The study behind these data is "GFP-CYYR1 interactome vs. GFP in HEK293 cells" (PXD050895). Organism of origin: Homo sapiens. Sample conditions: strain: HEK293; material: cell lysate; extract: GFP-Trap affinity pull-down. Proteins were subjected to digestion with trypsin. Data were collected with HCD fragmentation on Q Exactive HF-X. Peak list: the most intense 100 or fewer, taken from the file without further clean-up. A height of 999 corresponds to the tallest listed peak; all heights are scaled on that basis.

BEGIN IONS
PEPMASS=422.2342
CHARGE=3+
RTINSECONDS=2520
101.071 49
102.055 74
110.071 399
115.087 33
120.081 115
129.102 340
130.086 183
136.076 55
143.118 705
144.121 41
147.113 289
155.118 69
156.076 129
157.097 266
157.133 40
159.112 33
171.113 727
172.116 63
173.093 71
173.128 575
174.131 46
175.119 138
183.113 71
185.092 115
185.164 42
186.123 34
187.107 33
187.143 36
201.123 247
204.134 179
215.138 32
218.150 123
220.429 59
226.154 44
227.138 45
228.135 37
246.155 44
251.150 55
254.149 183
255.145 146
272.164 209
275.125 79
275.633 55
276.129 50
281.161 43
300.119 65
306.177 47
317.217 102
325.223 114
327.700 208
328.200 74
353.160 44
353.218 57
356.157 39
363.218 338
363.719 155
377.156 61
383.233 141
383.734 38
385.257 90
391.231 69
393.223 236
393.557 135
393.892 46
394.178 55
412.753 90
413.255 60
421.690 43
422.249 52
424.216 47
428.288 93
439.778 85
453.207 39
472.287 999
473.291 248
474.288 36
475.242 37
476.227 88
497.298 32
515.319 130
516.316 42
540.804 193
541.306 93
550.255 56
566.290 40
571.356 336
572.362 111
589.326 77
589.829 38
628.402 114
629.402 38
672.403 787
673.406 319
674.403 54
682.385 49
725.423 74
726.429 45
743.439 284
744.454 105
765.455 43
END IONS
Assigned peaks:
147.11	y1 +K
218.15	y2 +A
428.29	y4 +PL
515.32	y5 +S
628.40	y6 +I
765.46	y7 +H
383.23	y7++
439.78	y8++ +L
497.30	y9++ +D
540.80	y10++ +S
589.33	y11++ +P
393.22	y11+++
185.09	b2 +SP
129.10	y1-H2O
130.09	y1-NH3
201.12	y2-NH3
157.10	a2
300.12	int(PSD)
453.21	int(SDLH)
110.07	imm. H
383.73	y7++ M+1
393.56	y11+++ M+1
393.89	y11+++ M+2
541.31	y10++ M+1
589.83	y11++ M+1
629.40	y6 M+1
Candidate: SPSDLHISPLAK - 99%
Mods: none
Explained intensity: 27%
Backbone bonds with an ion: 10 of 11
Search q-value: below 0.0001
Stretches of unproven order: P9-L10
Probably mixed in: VATVSLPR (2+), giving b2 171.11, y1 175.12, y3 385.26, y4 472.29, y5 571.36, y6 672.40, y7 743.44